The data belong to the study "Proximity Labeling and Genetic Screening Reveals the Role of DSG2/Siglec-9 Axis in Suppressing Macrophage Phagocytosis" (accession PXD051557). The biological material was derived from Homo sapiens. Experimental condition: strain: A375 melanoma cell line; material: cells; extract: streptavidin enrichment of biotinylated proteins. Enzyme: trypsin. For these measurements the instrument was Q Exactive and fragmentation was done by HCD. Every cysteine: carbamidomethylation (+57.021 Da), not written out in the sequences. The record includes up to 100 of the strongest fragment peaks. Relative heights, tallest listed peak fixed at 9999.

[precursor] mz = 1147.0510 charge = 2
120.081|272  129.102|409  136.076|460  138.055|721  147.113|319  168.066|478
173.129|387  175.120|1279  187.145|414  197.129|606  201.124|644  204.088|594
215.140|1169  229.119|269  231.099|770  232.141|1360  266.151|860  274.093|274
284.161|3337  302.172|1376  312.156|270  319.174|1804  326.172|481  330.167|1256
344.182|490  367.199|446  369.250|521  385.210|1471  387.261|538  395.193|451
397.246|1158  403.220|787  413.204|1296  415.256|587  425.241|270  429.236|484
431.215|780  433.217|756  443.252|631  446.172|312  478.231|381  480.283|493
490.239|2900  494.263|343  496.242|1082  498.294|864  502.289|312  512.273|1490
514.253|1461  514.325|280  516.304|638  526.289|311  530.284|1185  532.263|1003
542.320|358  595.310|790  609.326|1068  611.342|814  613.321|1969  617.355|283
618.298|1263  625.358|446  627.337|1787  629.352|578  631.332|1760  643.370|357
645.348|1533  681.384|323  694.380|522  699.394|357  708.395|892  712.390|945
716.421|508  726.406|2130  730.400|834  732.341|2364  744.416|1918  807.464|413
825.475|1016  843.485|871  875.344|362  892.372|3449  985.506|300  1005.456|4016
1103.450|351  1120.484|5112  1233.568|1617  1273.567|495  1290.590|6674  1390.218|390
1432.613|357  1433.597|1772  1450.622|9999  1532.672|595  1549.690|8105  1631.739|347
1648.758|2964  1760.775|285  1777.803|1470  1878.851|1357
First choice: ITSLTEVVCGLDLCNQGNSGR
Chance of being right: 99%
Calculated monoisotopic mass: 2292.0838 Da | Backbone bonds with an ion: 19 of 20 | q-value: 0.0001 | From protein: Urokinase plasminogen activator surface receptor (PLAUR, Q03405) | Location: 85-105 | Species: Homo sapiens | Neutral mass: 2292.087 Da
Peak annotations: 1450.622: y13, 1549.690: y14, 1290.590: y12, 1120.484: y10, 1005.456: y9, 892.372: y8, 284.161: b3-H2O, 1648.758: y15, 490.239: y5, 732.341: y7, 726.406: b7-H2O, 744.416: b7, 319.174: y3, 627.337: b6-H2O, 1433.597: y13-NH3, 1233.568: y11, 645.348: b6, 1777.803: y16, 302.172: b3, 232.141: y2, 1878.851: y17, 175.120: y1, 618.298: y6, 330.167: internal TEV, 215.140: b2, 397.246: b4-H2O, 825.475: b8-H2O, 843.485: b8, 498.294: b5-H2O, 403.220: internal TSLT, 431.215: internal SLTE, 231.099: internal TE, 433.217: y4, 201.124: internal SL, 516.304: b5, 443.252: internal LTEV, 197.129: b2-H2O, 1532.672: y14-NH3, 415.256: b4, 387.261: a4, 716.421: a7, 1273.567: y12-NH3, 344.182: internal LTE, 429.236: internal TEVV, 326.172: internal LTE-H2O, 187.145: a2, 173.129: internal SL-CO, 875.344: y8-NH3, 1432.613: y13-H2O, 1103.450: y10-NH3, 1631.739: y15-NH3, 446.172: internal CGLD, 985.506: b9-H2O, 1760.775: y16-NH3, 617.355: a6, 312.156: internal TEV-H2O, 229.119: internal EV